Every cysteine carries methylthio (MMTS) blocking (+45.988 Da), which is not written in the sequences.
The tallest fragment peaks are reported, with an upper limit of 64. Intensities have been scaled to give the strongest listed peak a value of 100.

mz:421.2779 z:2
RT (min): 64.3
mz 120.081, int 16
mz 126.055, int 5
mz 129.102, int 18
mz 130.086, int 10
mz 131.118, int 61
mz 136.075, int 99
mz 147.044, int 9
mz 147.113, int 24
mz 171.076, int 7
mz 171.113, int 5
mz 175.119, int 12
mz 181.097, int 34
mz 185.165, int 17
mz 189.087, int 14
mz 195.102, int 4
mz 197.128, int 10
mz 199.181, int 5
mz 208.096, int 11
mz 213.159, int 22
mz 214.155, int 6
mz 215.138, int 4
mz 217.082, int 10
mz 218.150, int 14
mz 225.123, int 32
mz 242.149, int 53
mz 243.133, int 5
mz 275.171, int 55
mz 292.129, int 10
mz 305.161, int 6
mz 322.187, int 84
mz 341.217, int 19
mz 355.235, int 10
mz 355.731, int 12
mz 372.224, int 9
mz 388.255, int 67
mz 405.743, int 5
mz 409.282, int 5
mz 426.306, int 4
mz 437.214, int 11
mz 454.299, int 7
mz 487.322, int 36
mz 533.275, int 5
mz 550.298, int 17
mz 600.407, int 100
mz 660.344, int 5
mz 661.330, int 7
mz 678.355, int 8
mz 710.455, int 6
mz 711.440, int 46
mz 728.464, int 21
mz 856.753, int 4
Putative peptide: LQLVLGAK, 99%
PTMs: none | Precursor mass error: -2.4 ppm | Intensity explained: 53% | Backbone bonds with an ion: 7 of 7 | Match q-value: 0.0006
Peaks accounted for:
mz,ion
129.102,y1-H2O
130.086,y1-NH3
147.113,y1
171.113,LG internal
185.165,LV-CO internal
213.159,LV internal
214.155,a2
218.150,y2
225.123,b2-NH3
242.149,b2
275.171,y3
341.217,QLV internal
355.235,b3
388.255,y4
426.306,a4
454.299,b4
487.322,y5
600.407,y6
711.440,y7-NH3
728.464,y7

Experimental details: Source organism: Marchantia polymorpha. Proteolytic enzyme: trypsin. Run on Orbitrap Exploris 480, fragmented with HCD.